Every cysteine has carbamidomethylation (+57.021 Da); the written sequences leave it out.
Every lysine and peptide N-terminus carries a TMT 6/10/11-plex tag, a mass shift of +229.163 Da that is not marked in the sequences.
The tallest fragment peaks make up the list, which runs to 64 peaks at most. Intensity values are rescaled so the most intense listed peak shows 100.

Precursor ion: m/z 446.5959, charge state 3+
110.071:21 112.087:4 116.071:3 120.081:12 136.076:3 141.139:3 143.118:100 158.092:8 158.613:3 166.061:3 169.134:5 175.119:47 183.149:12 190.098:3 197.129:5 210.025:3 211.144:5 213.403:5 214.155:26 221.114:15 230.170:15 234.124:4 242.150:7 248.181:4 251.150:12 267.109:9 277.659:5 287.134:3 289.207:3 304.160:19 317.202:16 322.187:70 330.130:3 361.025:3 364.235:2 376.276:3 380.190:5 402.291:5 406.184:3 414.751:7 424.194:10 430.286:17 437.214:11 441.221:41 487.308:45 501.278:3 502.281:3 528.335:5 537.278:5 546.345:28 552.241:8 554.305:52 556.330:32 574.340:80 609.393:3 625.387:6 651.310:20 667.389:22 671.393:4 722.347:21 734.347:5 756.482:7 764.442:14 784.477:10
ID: SLGSPLLHER
Assignment confidence: 99%
PTMs: only the fixed ones; Formula: C56[13C]4H101N16[15N]O17; Calculated mass: 1336.7666 Da; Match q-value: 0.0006; Protein match: TRAF family member-associated NF-kappa-B activator (TANK, Q92844); Residues: 126-135; Species: Homo sapiens
Fragment ions:
- 574.34: b4
- 554.31: y4
- 175.12: y1
- 487.31: b3
- 441.22: y3
- 556.33: b4-H2O
- 546.35: a4
- 667.39: y5
- 110.07: Imm-H
- 304.16: y2
- 430.29: b2
- 317.20: b1
- 230.17: cleaved tag
- 221.11: y3 2+
- 764.44: y6
- 251.15: internal LH
- 183.15: internal PL-CO
- 424.19: y3-NH3
- 784.48: b6
- 267.11: internal HE
- 158.09: y1-NH3
- 756.48: a6
- 380.19: internal LHE
- 211.14: internal PL
- 277.66: y4 2+
- 402.29: a2
- 537.28: y4-NH3
- 671.39: b5
- 112.09: Imm-R-NH3
- 287.13: y2-NH3
- 289.21: a1
- 364.24: internal LLH

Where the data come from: Sample from Homo sapiens. Digest: trypsin. Mass spectrometer: Q Exactive HF-X. Where isotope peaks gave a fragment's charge, it was converted to its singly charged m/z.